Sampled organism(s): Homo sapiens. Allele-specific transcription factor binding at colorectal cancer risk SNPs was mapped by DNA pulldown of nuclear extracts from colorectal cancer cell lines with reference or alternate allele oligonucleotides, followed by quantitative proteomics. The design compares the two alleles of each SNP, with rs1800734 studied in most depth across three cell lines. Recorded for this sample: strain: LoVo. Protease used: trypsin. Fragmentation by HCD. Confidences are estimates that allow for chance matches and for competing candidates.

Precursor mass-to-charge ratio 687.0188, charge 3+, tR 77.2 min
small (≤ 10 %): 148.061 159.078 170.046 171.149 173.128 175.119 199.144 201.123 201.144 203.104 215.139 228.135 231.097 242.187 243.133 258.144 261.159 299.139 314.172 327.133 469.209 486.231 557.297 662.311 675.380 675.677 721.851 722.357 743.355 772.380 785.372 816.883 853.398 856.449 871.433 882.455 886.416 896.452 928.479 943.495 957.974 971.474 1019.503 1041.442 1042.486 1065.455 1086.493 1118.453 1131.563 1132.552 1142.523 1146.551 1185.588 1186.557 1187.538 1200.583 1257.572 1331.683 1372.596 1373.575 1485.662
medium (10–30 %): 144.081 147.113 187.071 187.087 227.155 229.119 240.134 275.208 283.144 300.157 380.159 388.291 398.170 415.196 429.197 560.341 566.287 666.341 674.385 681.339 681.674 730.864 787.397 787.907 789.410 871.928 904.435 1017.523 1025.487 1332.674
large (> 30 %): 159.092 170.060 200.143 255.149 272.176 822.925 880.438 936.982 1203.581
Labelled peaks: 147.113 [y1]; 275.208 [y2]; 388.291 [y3]; 560.341 [y5]; 674.385 [y6]; 789.410 [y7]; 904.435 [y8]; 1017.523 [y9]; 1146.551 [y10]; 1203.581 [y11]; 1331.683 [y12]; 666.341 [y12^2+]; 730.864 [y13^2+]; 787.397 [y14^2+]; 822.925 [y15^2+]; 880.438 [y16^2+]; 936.982 [y17^2+]; 415.196 [b3]; 486.231 [b4]; 856.449 [b7]; 772.380 [y7-NH3]; 886.416 [y8-H2O]; 1186.557 [y11-NH3]; 721.851 [y13-H2O^2+]; 722.357 [y13-NH3^2+]; 871.433 [y16-H2O^2+]; 871.928 [y16-NH3^2+]; 896.452 [b8-NH3]; 1025.487 [b9-NH3]; 272.176 [a2]; 681.339 [prec-NH3^3+]; 159.078 [internal DA-CO]; 187.071 [internal DA]; 201.123 [internal LD-CO]; 215.139 [internal LE-CO]; 229.119 [internal LD]; 240.134 [internal EK-H2O]; 242.187 [internal LK]; 243.133 [internal LE]; 258.144 [internal EK]; 300.157 [internal LDA]; 314.172 [internal ALE]; 429.197 [internal DALE]; 159.092 [immonium W]; 681.674 [prec-NH3^3+ isotope]
What it could be: {"WLDALEKGELDDNGDLKK": "confident"}
Molecular formula: C90H143N23O32
Precursor error: +3.7 ppm
Share of listed intensity explained: 63%
Source protein: INO80 complex subunit B (INO80B, Q9C086)
Protein positions: 152-169
Observed mass: 2058.035 Da
Stretches of unproven order: G14-D15